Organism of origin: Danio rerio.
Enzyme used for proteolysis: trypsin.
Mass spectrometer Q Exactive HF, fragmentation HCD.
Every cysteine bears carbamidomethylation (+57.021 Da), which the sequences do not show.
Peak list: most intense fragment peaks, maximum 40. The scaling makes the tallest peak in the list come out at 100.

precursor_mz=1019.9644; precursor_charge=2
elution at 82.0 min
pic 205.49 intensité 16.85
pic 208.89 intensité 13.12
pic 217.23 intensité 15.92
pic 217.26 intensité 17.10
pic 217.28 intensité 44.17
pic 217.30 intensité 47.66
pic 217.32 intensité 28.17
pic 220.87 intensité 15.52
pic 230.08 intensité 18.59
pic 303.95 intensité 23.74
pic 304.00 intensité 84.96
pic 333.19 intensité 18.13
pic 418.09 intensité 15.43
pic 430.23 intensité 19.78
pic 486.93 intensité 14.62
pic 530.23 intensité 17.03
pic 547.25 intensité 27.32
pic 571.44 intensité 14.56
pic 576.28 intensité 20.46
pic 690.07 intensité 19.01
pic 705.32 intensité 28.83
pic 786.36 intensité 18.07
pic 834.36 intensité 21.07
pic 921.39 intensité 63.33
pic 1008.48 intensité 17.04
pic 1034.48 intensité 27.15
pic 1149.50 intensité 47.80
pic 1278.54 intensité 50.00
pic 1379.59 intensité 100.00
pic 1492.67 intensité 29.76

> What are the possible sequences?
LGFNDLTEDLSEENEARS 99%

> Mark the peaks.
y12 at 1379.59, y8 at 921.39, y11 at 1278.54, y10 at 1149.50, y13 at 1492.67, y6 at 705.32, b5 at 547.25, y9 at 1034.48, y7 at 834.36, y5 at 576.28, internal-ND at 230.08, y3 at 333.19, b5-NH3 at 530.23